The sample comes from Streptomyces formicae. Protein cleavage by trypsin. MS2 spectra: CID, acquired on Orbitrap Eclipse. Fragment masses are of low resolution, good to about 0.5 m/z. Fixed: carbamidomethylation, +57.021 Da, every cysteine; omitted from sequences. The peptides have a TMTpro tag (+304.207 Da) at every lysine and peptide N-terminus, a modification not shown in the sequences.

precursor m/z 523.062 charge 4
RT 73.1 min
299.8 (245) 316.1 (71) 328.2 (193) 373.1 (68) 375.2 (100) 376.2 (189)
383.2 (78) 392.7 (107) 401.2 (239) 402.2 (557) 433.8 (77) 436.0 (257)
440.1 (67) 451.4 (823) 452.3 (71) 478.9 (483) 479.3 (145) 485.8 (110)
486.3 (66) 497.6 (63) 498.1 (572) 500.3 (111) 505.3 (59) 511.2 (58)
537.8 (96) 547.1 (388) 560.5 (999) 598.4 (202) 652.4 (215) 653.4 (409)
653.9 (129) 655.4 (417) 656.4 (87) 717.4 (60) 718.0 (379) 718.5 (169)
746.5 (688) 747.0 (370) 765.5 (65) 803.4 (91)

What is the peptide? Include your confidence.
#1 KEPGVWEGFK (0.99)

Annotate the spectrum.
b5 2+ 560.5, y1 451.4, b8 2+ 746.5, y3 655.4, b6 2+ 653.4, b7 2+ 718.0, y2 2+ 299.8, y2 598.4, y3 2+ 328.2, y5 2+ 485.8, y4 2+ 392.7, y3 iso1 656.4, b2 2+ 433.8, y1 iso1 452.3

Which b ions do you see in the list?
b2, b5, b6, b7 and b8.

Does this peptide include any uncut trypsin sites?
Uncut after K1; total 1.

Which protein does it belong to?
Large-conductance mechanosensitive channel (mscL, A0A291Q9N5), residues 5 to 14.